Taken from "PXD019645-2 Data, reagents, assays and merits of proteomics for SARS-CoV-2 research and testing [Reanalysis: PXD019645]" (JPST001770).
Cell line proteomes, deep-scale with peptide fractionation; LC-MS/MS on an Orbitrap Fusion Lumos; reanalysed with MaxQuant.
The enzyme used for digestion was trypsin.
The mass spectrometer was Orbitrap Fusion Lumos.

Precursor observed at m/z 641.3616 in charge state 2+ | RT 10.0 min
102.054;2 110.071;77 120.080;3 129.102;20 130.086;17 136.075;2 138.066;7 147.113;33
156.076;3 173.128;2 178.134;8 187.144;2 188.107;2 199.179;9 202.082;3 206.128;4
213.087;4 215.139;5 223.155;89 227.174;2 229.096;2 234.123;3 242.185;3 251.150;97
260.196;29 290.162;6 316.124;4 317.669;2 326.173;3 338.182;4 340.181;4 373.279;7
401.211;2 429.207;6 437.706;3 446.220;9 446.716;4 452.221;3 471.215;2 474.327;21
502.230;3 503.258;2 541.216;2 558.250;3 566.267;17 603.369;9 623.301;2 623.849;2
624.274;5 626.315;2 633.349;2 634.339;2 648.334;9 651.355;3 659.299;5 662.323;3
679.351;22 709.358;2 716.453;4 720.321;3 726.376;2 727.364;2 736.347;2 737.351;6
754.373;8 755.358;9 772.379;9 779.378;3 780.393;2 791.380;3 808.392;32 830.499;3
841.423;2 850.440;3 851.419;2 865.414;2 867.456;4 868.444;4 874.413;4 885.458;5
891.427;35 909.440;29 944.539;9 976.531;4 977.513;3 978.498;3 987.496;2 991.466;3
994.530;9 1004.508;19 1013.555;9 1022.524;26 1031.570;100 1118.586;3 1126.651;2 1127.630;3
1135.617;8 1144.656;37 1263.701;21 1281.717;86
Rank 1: HLSNNLETLLK
Certainty: 0.99
Theoretical neutral mass: 1280.7089 Da | Mass error: -0.2 ppm | Explained intensity: 81% | Bond coverage: 10 of 10 | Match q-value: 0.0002
Labelled peaks:
- 1031.570: y9
- 251.150: b2
- 223.155: a2
- 1281.717: precursor
- 110.071: imm. H
- 1144.656: y10
- 891.427: b8-H2O
- 147.113: y1
- 808.392: b7
- 260.196: y2
- 909.440: b8
- 1022.524: b9
- 679.351: b6
- 474.327: y4
- 129.102: y1-H2O
- 1004.508: b9-H2O
- 130.086: y1-NH3
- 566.267: b5
- 199.179: internal LL-CO
- 944.539: y8
- 1013.555: y9-H2O
- 446.220: b8-H2O 2+
- 994.530: a9
- 603.369: y5
- 1135.617: b10
- 373.279: y3
- 429.207: internal LSNN
- 215.139: internal TL
- 716.453: y6
- 338.182: b3
- 316.124: internal SNN
- 340.181: b6 2+
- 242.185: y2-H2O
- 651.355: a6
- 452.221: b4
- 1118.586: b10-NH3
- 830.499: y7
- 202.082: internal SN
- 1127.630: y10-NH3
- 662.323: b6-NH3
- 102.054: imm. E
- 187.144: internal TL-CO
- 227.174: internal LL
- 471.215: internal NNLE
- 780.393: a7
- 1126.651: y10-H2O